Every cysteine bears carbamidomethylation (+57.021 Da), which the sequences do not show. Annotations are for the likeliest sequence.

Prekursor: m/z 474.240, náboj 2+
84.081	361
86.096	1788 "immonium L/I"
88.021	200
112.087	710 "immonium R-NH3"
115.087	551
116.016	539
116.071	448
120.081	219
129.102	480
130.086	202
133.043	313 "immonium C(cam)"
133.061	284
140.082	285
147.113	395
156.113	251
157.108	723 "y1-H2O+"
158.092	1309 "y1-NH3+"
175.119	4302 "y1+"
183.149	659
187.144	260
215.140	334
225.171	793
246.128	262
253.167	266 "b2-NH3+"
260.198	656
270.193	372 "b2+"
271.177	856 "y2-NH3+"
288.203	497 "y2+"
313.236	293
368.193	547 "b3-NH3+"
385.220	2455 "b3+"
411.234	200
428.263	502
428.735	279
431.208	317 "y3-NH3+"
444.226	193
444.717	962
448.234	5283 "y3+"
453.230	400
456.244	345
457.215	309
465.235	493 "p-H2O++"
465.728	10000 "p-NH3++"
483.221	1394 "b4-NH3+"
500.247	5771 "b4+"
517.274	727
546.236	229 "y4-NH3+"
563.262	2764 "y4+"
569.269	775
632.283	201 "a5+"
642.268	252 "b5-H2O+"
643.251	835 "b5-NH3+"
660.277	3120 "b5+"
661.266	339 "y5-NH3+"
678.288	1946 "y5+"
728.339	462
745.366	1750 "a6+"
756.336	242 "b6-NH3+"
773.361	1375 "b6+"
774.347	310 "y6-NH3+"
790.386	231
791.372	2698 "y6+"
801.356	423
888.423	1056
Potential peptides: {"RLDDCLR": "confident"}
Modified residues: only the fixed ones
Calculated mass: 946.4654 Da
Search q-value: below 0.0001
Protein match: 3-oxoacyl-[acyl-carrier-protein] synthase I, chloroplastic (KIW84_072307, A0A9D4VL38)
Location: 143-149
Species: Pisum sativum
Observed mass: 946.465 Da

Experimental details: The sample was obtained from Lathyrus oleraceus. Recorded for this sample: material: chloroplast membrane fraction; extract: sucrose gradient membrane fraction, in-gel tryptic digest. The digestion used trypsin. Instrument: Orbitrap Eclipse.